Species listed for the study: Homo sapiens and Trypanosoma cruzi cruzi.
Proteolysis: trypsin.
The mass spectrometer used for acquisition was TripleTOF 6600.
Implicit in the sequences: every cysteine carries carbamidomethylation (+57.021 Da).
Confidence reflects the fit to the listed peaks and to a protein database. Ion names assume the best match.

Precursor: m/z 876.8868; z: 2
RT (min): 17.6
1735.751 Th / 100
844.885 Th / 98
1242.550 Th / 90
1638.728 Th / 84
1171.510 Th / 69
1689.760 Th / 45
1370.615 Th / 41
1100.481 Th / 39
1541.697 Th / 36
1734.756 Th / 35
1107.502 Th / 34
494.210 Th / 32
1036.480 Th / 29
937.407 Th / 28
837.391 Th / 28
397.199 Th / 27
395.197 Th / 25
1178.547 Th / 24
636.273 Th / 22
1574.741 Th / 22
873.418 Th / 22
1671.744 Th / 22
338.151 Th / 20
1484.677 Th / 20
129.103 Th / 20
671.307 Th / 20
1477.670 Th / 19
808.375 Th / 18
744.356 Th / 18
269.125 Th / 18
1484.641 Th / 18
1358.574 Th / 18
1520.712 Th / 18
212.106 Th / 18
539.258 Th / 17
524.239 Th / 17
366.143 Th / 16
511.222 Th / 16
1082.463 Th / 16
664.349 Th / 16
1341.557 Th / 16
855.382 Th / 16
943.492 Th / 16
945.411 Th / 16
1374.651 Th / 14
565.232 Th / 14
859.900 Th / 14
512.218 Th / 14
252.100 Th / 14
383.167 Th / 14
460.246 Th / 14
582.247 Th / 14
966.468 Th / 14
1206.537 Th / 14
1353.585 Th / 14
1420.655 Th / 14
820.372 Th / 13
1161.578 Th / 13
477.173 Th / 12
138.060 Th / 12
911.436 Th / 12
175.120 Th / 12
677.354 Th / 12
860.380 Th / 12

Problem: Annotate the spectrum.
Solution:
395.197: y3 +TM(+15.99)K
524.239: y4 +E
671.307: y5 +F
808.375: y6 +H
937.407: y7 +E
1100.481: y8 +Y
1171.510: y9 +A
1242.550: y10 +A
1370.615: y11 +Q
1484.641: y12 +N
1541.697: y13 +G
1638.728: y14 +P
212.106: b2 +NP
269.125: b3 +G
383.167: b4 +N
511.222: b5 +Q
945.411: b9
1082.463: b10 +H
1358.574: b12 +FE
129.103: y1-18
1036.480: y8-64
1178.547: y10-64
1353.585: y11-17
1420.655: y12-64
1477.670: y13-64
252.100: b3-17
366.143: b4-17
565.232: b6-17
636.273: b7-17
1341.557: b12-17
844.885: prec-64(2+)
539.258: PGNQAA internal

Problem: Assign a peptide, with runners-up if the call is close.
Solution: NPGNQAAYEHFETM(+15.99)K
Confidence: firm, 99%
Next best: none

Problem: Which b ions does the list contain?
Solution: b2, b3, b4, b5, b9, b10 and b12.